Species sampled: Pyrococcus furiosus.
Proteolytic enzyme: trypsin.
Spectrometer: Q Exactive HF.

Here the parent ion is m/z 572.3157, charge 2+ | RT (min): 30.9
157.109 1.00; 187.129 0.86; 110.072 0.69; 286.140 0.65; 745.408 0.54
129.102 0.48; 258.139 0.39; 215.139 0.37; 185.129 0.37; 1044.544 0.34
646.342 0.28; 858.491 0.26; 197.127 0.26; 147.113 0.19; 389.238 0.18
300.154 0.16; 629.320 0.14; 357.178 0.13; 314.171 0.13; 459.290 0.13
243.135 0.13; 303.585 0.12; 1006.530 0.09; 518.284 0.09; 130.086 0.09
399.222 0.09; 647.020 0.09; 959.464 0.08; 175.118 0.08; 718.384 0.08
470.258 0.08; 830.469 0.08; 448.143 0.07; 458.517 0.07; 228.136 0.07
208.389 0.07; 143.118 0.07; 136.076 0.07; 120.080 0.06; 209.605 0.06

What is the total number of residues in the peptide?
10 residues long.

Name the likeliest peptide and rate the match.
VGEIVQELEK
P(correct): 99%

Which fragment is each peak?
129.102: a2+
130.086: y1-NH3+
147.113: y1+
286.140: b3+
300.154: int(GEI)
357.178: int(VQE)
389.238: y3+
399.222: b4+
470.258: int(EIVQ)
518.284: y4+
629.320: y5-NH3+
646.342: y5+
745.408: y6+
858.491: y7+
1044.544: y9+

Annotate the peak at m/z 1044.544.
m/z 1044.544 = y9+; the last 9 residues (GEIVQELEK), charge 1+.

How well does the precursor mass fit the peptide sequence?
A theoretical m/z of 572.3164 puts the error at -1.3 ppm.